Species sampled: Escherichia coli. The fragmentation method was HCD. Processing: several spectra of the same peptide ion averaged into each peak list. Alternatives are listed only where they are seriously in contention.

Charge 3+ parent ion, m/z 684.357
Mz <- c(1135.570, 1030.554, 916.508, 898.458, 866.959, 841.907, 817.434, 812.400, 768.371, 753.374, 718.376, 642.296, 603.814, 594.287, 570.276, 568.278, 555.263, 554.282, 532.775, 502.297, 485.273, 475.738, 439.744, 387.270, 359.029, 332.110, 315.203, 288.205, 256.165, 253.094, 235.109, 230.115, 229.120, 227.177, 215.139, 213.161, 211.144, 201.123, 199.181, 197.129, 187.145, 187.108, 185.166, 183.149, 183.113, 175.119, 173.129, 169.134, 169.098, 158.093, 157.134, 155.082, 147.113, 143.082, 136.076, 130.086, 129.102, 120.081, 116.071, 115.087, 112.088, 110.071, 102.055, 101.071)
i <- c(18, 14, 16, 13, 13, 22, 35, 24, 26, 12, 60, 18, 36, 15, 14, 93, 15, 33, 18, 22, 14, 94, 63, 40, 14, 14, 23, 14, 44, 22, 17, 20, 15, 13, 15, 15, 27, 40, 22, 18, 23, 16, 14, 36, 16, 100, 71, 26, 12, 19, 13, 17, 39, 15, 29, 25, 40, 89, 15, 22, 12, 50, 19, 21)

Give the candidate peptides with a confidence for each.
AALLFPLADANVVSEDVLR with a potassium ion in place of a proton (+37.956 Da) (unlocalised)
Confidence: almost certain, 99%

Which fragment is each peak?
102.055: Imm-E, 112.088: Imm-R-NH3, 115.087: a2, 120.081: Imm-F, 143.082: b2, 158.093: y1-NH3, 175.119: y1, 256.165: b3, 288.205: y2, 332.110: internal SED, 387.270: y3, 485.273: y4-NH3, 502.297: y4, 718.376: y6, 768.371: y14++, 817.434: y7, 841.907: y15++, 898.458: y16++, 916.508: y8, 1030.554: y9, 1135.570: b11